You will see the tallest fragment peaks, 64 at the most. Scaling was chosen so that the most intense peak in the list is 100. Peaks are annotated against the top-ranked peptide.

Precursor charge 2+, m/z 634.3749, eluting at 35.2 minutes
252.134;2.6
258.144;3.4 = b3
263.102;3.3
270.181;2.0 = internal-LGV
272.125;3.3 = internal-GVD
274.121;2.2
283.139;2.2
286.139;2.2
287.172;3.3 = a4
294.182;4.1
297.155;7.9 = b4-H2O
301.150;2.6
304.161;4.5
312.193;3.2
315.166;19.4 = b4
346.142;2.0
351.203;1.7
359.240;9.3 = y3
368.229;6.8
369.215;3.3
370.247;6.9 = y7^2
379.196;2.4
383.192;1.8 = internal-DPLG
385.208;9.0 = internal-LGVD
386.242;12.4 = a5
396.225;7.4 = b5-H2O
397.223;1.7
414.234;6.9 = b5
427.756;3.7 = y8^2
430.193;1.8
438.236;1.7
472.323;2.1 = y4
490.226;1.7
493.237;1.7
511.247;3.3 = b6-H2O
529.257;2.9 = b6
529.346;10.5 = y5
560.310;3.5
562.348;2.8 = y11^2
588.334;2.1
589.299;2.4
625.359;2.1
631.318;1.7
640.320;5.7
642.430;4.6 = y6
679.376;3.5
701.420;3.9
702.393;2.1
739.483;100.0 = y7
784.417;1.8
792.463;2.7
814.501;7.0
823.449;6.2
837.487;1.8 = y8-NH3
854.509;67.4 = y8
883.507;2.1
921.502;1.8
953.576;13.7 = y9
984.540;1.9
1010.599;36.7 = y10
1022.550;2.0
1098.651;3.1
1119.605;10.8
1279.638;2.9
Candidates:
  GSLGVDPLGILAR, very strong
Chemical formula: C56H98N16O17; Calculated monoisotopic mass: 1266.7296 Da; Precursor mass error: +4.5 ppm; Explained intensity: 74%; Cleavages seen: 9 of 12; Order not fixed by the main ion series: G1-S2, L11-R13
Probable second peptide in the scan: DFTFIC(cam)PTEIAEFGKK (3+), giving b2 263.10, y6 679.38, y7 792.46, y8 921.50, y9 1022.55, y10 1119.61, y11 1279.64

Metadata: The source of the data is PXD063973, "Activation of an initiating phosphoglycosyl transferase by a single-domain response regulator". Species of origin: Myxococcus xanthus DK 1622. Sample details: strain: DK1622 background; material: cells. Proteins were digested with trypsin. These are HCD spectra acquired on Orbitrap Exploris 480.